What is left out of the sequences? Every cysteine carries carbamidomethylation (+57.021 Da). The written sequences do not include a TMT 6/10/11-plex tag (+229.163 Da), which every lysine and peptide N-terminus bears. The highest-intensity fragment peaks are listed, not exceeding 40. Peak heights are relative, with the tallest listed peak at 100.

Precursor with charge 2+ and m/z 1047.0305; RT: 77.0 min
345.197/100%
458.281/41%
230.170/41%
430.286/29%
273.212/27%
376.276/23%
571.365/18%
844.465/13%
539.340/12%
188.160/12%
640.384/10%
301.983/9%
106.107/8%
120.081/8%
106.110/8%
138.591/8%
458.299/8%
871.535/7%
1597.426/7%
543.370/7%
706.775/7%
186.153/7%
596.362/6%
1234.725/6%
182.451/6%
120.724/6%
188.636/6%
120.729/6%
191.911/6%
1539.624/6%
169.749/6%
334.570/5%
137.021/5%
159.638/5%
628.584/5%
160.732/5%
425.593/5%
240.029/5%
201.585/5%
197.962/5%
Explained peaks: b1 = 345.197, b2 = 458.281, cleaved tag = 230.170, a2 = 430.286, y1 = 376.276, b3 = 571.365, b6 = 844.465, y2 = 539.340, y3 = 640.384, immonium F = 120.081, a3 = 543.370
Top candidate: DIITGDEM(ox)FADTYK (99%)
Chemical formula: C87[13C]8H147N17[15N]2O31S; Calculated monoisotopic mass: 2092.0440 Da; Mass error: +1.2 ppm; Share of listed intensity explained: 59%; Bonds covered: 7 of 13

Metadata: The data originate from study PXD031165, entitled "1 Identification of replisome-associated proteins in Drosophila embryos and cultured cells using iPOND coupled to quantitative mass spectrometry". Taxonomy: Drosophila melanogaster. Sample conditions: material: whole embryos; time: 3-5 h after egg laying (post-MZT); extract: iPOND streptavidin pull-down of EdU-labelled nascent chromatin; multiplexed conditions: EdU pulse and thymidine chase replicates. Protein digestion was performed with trypsin. Fragmentation by HCD.